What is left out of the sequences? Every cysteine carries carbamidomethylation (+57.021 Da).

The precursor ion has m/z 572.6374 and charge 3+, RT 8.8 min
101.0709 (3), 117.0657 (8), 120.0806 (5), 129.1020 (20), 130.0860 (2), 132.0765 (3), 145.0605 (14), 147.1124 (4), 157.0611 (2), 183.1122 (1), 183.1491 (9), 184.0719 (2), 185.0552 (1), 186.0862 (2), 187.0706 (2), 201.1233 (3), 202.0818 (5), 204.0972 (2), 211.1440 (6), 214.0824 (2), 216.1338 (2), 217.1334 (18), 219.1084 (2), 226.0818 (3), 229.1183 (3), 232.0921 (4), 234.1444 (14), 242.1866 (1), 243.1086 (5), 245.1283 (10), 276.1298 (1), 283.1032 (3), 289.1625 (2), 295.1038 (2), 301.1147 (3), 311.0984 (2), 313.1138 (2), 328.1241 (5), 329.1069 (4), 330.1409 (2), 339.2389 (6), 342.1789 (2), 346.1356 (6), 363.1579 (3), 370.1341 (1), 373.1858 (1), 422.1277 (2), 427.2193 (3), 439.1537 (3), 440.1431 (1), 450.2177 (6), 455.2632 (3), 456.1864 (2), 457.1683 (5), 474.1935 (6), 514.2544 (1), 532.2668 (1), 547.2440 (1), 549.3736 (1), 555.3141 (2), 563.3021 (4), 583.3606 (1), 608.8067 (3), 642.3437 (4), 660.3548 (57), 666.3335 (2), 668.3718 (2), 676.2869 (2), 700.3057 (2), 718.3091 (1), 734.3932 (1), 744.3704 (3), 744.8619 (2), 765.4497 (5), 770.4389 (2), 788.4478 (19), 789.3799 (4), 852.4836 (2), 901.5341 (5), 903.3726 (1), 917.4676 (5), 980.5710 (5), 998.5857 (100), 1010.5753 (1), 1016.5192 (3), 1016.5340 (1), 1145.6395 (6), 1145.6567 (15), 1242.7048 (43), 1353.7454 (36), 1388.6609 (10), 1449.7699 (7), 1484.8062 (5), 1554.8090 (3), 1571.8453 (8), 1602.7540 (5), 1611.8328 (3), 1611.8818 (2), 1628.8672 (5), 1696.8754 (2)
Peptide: SGSNQPFPIKPLSESK (0.99)
Modified residues: none | Elemental formula: C76H122N20O25 | Theoretical neutral mass: 1714.8890 Da | Share of listed intensity explained: 81% | Backbone bonds with an ion: 14 of 15 | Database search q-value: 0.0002
Marked peaks:
immonium Q	101.0709
a2	117.0657
immonium F	120.0806
y1-H2O	129.1020
y1-NH3	130.0860
b2	145.0605
y1	147.1124
int LS-H2O	183.1122
int PI-CO	183.1491
int SN-H2O	184.0719
int LS	201.1233
int SN	202.0818
a3	204.0972
int PI	211.1440
b3-H2O	214.0824
y2-H2O	216.1338
int PF-CO	217.1334
b3	232.0921
y2	234.1444
int IK	242.1866
int NQ	243.1086
int PF	245.1283
b4-H2O	328.1241
b4-NH3	329.1069
int SNQ	330.1409
int PIK	339.2389
int PFP	342.1789
b4	346.1356
int QPF	373.1858
int PLSE	427.2193
y4	450.2177
int PFPI	455.2632
b5-H2O	456.1864
b5-NH3	457.1683
b5	474.1935
int PIKPL	549.3736
y5	563.3021
int PFPIK	583.3606
y6-H2O	642.3437
y6	660.3548
b7-H2O	700.3057
b7	718.3091
y13-NH3++	734.3932
y7-H2O	770.4389
y7	788.4478
y8	901.5341
y9-H2O	980.5710
y9	998.5857
y10	1145.6567
y11	1242.7048
y12-NH3	1353.7454
y13	1484.8062
y14-NH3	1554.8090
y14	1571.8453
y15-NH3	1611.8328
y15	1628.8672

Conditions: The protease here was trypsin. These spectra were measured on Orbitrap Fusion Lumos.